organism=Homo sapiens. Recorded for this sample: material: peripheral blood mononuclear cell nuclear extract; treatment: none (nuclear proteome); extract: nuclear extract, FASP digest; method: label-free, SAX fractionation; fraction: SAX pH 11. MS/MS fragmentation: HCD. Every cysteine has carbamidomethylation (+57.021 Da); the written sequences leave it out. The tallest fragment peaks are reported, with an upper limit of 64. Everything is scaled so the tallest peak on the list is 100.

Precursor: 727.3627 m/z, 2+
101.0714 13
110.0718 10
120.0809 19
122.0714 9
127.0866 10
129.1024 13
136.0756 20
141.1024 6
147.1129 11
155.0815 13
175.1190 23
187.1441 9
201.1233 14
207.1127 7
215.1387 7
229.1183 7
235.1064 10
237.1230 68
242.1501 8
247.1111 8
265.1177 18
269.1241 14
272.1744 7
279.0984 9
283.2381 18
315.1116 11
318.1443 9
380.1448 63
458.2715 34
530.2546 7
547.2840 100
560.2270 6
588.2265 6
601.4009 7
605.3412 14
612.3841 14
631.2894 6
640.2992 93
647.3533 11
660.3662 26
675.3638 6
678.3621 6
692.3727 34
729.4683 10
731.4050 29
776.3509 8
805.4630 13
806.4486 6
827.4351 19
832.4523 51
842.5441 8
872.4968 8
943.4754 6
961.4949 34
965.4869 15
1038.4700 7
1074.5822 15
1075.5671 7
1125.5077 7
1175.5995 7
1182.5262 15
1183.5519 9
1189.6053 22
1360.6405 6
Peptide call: TYDLETAIPSSTR
ID confidence: secure, 99%
Mods: none | Elemental formula: C62H100N16O24 | Calculated monoisotopic mass: 1452.7096 Da | Precursor mass error: +0.8 ppm | Share of listed intensity explained: 48% | From protein: Serine-protein kinase ATM (ATM, Q13315) | Location: 2048-2060 | Taxon: Homo sapiens | Residues whose order the peaks leave open: T1-Y2, P9-T12
Fragment matches: y1 = 175.1190, y5 = 547.2840, y6 = 660.3662, y7 = 731.4050, y8 = 832.4523, y9 = 961.4949, y10 = 1074.5822, y11 = 1189.6053, b2 = 265.1177, b3 = 380.1448, y5-NH3 = 530.2546, y9-H2O = 943.4754, b2-H2O = 247.1111, b7-H2O = 776.3509, a2 = 237.1230, int. DL-CO = 201.1233, int. DL = 229.1183, int. YD = 279.0984, Imm-Y = 136.0756